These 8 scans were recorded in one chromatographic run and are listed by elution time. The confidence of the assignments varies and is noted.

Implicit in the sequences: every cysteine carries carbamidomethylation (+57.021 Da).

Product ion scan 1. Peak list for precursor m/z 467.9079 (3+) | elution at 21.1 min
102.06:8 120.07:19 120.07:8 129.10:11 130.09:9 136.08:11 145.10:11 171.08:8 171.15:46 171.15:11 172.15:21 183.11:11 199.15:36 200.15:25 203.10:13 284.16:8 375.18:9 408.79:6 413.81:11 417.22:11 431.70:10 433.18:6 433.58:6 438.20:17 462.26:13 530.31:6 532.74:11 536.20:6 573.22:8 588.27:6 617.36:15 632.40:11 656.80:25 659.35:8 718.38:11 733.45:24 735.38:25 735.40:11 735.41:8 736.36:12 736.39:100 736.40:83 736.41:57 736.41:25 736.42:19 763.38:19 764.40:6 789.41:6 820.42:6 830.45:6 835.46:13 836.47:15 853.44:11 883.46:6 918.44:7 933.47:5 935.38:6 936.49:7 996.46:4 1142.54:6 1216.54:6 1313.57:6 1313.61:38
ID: no peptide assigned

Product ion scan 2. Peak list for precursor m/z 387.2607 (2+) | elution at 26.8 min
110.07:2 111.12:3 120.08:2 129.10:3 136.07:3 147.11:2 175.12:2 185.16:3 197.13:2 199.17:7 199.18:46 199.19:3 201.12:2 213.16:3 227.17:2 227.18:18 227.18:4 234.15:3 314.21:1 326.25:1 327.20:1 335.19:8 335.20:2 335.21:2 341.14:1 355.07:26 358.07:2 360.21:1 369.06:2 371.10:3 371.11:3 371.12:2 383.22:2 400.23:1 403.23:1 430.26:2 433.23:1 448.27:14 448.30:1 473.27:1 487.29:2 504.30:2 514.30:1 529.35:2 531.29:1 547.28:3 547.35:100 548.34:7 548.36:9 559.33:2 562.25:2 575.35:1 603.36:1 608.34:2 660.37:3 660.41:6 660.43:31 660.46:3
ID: ILVITSK (probable)
Mods: none | Chemical formula: C36H68N8O10 | Stretches of unproven order: none
Ions assigned: 147.11 = y1 | 199.18 = a2 | 227.18 = b2 | 234.15 = y2 | 314.21 = internal VIT | 335.19 = y3 | 430.26 = y4-H2O | 448.27 = y4 | 547.35 = y5 | 660.43 = y6

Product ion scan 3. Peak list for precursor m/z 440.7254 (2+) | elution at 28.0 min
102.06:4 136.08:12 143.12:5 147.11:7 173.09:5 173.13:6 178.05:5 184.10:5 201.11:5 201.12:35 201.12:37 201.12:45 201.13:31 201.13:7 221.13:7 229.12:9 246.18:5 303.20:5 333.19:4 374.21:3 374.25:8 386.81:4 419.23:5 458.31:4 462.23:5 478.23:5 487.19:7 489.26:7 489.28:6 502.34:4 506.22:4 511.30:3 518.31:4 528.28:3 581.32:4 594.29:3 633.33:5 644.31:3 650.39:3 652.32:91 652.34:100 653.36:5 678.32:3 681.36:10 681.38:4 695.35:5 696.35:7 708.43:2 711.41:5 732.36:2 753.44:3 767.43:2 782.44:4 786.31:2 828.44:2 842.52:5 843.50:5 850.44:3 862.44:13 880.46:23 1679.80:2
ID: DLYDAGVK (probable)
Mods: none | Chemical formula: C39H61N9O14 | Stretches of unproven order: D1-L2
Ions assigned: 147.11 = y1 | 201.12 = a2 | 229.12 = b2 | 246.18 = y2 | 303.20 = y3 | 374.21 = y7-H2O++ | 374.25 = y4 | 489.26 = y5 | 652.34 = y6

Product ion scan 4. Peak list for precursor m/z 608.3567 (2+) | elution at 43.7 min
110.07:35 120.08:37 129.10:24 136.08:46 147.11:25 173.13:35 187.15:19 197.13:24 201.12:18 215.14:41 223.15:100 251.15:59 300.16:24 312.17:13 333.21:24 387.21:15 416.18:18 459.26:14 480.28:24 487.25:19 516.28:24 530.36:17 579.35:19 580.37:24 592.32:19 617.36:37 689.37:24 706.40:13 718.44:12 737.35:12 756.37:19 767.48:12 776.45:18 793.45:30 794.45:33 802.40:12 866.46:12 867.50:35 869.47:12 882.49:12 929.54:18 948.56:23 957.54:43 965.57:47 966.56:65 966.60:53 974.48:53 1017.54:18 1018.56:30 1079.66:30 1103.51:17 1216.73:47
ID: not identified

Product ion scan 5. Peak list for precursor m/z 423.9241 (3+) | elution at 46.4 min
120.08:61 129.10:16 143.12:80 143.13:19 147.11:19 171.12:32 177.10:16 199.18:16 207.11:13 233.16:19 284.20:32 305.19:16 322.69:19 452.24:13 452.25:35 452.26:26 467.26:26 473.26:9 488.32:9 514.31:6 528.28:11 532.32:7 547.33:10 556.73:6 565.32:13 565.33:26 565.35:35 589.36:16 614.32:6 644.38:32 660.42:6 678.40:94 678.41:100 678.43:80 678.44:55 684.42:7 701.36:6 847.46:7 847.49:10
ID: no confident match

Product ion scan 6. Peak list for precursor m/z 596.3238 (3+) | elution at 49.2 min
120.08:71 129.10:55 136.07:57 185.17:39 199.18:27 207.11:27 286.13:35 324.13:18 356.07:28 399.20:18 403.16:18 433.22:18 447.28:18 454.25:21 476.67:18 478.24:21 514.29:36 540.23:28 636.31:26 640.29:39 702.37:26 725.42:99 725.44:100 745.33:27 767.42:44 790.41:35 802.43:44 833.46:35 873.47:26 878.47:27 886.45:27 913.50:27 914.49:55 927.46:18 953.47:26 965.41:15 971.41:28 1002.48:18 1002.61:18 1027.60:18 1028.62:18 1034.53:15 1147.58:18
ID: unknown

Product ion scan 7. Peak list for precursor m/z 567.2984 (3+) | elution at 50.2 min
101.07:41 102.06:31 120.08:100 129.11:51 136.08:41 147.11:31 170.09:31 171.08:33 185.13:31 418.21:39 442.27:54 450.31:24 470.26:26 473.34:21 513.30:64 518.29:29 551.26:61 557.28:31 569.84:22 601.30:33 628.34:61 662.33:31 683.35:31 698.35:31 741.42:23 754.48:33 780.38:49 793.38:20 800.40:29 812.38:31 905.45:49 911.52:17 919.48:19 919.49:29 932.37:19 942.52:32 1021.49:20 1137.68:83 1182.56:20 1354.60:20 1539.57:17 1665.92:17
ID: unidentified

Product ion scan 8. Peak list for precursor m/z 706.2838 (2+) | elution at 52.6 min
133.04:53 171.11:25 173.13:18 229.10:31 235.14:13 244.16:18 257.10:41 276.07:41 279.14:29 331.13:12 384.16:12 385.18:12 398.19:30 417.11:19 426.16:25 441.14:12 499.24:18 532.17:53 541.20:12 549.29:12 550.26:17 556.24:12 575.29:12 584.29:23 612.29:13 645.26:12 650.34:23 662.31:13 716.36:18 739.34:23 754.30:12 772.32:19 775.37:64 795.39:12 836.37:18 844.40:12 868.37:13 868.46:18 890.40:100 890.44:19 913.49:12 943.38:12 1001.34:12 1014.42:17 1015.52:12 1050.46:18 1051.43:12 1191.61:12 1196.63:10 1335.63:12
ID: unidentified

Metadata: Species listed for the study: Pan troglodytes and Pongo pygmaeus. Enzyme: trypsin. Run on Orbitrap Fusion.